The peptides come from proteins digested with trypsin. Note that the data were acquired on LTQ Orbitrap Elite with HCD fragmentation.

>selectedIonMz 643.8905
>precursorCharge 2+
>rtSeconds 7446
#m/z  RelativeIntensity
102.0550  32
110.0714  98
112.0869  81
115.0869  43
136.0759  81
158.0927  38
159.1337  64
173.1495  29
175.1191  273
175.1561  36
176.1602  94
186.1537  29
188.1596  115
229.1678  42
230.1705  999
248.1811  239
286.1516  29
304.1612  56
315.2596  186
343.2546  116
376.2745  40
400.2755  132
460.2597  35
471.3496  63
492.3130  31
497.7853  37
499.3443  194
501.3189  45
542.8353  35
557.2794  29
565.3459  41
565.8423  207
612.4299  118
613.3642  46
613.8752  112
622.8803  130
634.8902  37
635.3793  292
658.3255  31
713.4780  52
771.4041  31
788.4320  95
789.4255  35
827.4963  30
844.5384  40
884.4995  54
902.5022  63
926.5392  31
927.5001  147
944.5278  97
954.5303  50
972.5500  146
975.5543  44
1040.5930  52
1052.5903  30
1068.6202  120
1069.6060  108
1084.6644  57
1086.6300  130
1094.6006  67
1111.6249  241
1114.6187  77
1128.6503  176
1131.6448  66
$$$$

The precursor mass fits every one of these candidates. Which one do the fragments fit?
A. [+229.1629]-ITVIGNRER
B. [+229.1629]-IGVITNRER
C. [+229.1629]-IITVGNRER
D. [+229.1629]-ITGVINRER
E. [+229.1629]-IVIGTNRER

Answer: B
How many b and y ions does each candidate match? 7 for A, 11 for B, 7 for C, 8 for D and 8 for E.

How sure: 99%
Interpreted peaks: 102.0550 = imm E | 112.0869 = imm R-NH3 | 158.0927 = y1-NH3 | 175.1191 = y1 | 230.1705 = intact tag | 286.1516 = y2-H2O | 304.1612 = y2 | 315.2596 = a1 | 343.2546 = b1 | 400.2755 = b2 | 460.2597 = y3 | 471.3496 = a3 | 492.3130 = b7 2+ | 499.3443 = b3 | 557.2794 = y4-NH3 | 612.4299 = b4 | 634.8902 = p-H2O 2+ | 635.3793 = p-NH3 2+ | 658.3255 = y5-NH3 | 713.4780 = b5 | 771.4041 = y6-NH3 | 788.4320 = y6 | 927.5001 = y8-NH3 | 944.5278 = y8